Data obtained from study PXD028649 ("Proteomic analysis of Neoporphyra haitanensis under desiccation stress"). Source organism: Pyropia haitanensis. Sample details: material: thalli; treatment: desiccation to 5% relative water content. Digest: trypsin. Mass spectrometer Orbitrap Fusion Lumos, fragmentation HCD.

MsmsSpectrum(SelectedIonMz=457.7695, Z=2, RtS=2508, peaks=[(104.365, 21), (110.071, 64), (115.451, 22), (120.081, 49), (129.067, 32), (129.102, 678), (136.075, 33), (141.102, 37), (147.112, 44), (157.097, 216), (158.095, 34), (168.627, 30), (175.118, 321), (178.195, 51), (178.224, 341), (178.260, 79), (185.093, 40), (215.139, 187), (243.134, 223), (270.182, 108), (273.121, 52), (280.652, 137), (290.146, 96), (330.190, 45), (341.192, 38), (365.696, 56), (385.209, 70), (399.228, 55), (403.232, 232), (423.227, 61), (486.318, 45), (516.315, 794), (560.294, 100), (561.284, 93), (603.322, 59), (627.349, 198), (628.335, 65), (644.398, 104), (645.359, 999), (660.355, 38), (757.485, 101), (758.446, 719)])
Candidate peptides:
#1 GVIELLDR | confident
PTMs: none; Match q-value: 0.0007; Protein match: Uncharacterized protein (I4F81_002518, A0ACC3BRA3); Position in protein: 153-160; Measured neutral mass: 913.524 Da
Fragment matches: 129.102 a_2 | 157.097 b_2 | 158.095 y_1-NH3 | 175.118 y_1 | 215.139 IE-CO internal | 243.134 IE internal | 270.182 b_3 | 273.121 y_2-NH3 | 290.146 y_2 | 399.228 b_4 | 403.232 y_3 | 516.315 y_4 | 627.349 y_5-H2O | 628.335 y_5-NH3 | 645.359 y_5 | 758.446 y_6